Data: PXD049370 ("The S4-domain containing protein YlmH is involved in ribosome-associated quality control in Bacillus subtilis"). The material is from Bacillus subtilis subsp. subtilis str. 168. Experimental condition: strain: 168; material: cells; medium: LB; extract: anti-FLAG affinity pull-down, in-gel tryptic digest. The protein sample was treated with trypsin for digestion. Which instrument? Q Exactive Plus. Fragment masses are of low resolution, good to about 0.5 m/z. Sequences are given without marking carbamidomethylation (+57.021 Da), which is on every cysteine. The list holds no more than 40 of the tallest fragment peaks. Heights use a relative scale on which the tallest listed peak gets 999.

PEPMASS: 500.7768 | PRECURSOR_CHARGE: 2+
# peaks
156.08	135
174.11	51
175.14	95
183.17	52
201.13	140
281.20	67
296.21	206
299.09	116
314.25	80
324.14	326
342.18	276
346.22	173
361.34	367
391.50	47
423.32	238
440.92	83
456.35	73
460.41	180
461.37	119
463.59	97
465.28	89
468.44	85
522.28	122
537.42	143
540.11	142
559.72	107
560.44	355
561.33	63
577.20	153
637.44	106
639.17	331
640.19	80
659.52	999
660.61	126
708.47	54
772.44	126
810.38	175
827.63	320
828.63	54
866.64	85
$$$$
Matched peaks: y(4) 346.22, y(4)(2+) 174.11, y(6) 560.44, y(7) 659.52, y(8) 772.44, b(2) 342.18, b(2)-H2O 324.14, b(3)-H2O 423.32, b(4)-H2O 522.28, b(5)-H2O 637.44, b(6)-H2O 708.47, a(1) 201.13, a(2) 314.25, y(6) isotope 561.33, y(7) isotope 660.61
Candidate: [+42.0106]-WLVVDAAGK (85%)
Mass error: +0.1 ppm
Explained intensity: 49%
Backbone bonds with an ion: 4 of 8
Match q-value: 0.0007
Observed mass: 999.539 Da
Order not fixed by the main ion series: V4-D5, A6-K9